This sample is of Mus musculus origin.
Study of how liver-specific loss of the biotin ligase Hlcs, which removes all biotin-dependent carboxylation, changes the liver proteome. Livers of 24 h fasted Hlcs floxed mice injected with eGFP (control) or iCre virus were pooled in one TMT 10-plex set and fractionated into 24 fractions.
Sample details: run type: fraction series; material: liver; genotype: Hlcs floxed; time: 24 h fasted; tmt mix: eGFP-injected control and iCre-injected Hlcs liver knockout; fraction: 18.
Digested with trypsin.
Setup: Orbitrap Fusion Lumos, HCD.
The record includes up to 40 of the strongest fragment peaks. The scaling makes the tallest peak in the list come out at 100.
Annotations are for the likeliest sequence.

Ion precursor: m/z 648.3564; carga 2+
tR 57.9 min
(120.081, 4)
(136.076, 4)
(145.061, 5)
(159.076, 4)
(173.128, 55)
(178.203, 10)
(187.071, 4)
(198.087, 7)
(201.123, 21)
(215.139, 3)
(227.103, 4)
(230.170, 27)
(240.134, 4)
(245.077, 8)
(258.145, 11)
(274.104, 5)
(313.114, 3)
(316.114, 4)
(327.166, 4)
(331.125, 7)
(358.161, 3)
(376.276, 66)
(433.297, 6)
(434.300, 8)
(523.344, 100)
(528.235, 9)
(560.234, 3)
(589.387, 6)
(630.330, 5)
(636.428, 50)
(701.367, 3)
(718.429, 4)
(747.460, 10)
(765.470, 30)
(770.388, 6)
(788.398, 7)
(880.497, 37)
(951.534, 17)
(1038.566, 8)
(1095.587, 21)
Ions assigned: y1 +K(tmt) = 376.28, y2 +F = 523.34, y3 +L = 636.43, y4 +E = 765.47, y5 +D = 880.50, y6 +A = 951.53, y7 +S = 1038.57, y8 +G = 1095.59, b2 +SL = 201.12, b3 +G = 258.15, y4-18 = 747.46, b3-18 = 240.13, b4-18 = 327.17, a2 = 173.13, internal GS = 145.06, internal SA = 159.08, internal AD = 187.07, internal DE = 245.08, internal SAD = 274.10, internal ADE = 316.11, internal GSAD = 331.13, internal DEL = 358.16, imm F = 120.08, cleaved tag = 230.17
Interpretation: SLGSADELFK(tmt)
Reliability: 99%
Monoisotopic mass: 1294.6972 Da; Precursor mass error: +0.8 ppm; Bond coverage: 8 of 9; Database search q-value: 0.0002; Source protein: Early endosome antigen 1 (Eea1, Q8BL66); Position in protein: 49-58; Taxon: Mus musculus; Precursor neutral mass: 1294.698 Da; Order not fixed by the main ion series: S1-L2